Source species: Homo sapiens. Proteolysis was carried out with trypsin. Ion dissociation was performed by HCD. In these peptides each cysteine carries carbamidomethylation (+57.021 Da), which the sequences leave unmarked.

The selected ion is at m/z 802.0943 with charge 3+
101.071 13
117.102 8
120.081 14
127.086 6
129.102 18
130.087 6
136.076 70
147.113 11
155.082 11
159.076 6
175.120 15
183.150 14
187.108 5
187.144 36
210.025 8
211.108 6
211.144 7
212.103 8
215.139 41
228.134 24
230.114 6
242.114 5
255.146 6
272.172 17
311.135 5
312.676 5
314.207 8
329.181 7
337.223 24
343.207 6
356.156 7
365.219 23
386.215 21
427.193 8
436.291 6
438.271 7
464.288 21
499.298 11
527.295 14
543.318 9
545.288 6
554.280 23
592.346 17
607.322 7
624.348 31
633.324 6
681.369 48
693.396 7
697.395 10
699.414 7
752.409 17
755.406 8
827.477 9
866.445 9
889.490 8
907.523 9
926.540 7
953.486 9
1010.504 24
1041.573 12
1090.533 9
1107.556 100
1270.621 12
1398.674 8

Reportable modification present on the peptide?
Negative.

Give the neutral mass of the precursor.
2403.261 Da, where the mass equals 3 times (m/z − 1.00728).

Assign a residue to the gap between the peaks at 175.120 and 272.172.
Observed difference: 97.052. Matching residue: proline (P). Residue mass: 97.053.

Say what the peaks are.
175.120: y1; 272.172: y2; 343.207: y3; 527.295: y5; 624.348: y6; 312.676: y6++; 681.369: y7; 752.409: y8; 866.445: y9; 953.486: y10; 1010.504: y11; 1107.556: y12; 554.280: y12++; 1270.621: y13; 1398.674: y14; 215.139: b2; 314.207: b3; 543.318: b5; 697.395: b7; 907.523: b9; 255.146: y2-NH3; 607.322: y6-NH3; 1090.533: y12-NH3; 187.144: a2; 127.086: int PG-CO; 155.082: int PG; 159.076: int SA; 183.150: int PI-CO; 211.144: int PI; 212.103: int QT-H2O; 228.134: int VQ; 230.114: int QT; 242.114: int PGS; 329.181: int VQT; 356.156: int PGSN; 365.219: int PGPI; 427.193: int PGSNA; 438.271: int PIVQ; 464.288: int PGPIV; 592.346: int PGPIVQ; 101.071: Q immonium; 136.076: Y immonium

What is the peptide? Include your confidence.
{"TIVQTPGPIVQYPGSNAGPPSAPR": "99%"}

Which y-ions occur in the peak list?
y1, y2, y3, y5, y6, y7, y8, y9, y10, y11, y12, y13 and y14.

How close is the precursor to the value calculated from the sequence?
The calculated m/z is 802.0922, so the error is +2.7 ppm.

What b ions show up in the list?
b2, b3, b5, b7 and b9.

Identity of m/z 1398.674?
You are looking at y14 at m/z 1398.674, which corresponds to the last 14 residues (QYPGSNAGPPSAPR), charge 1+.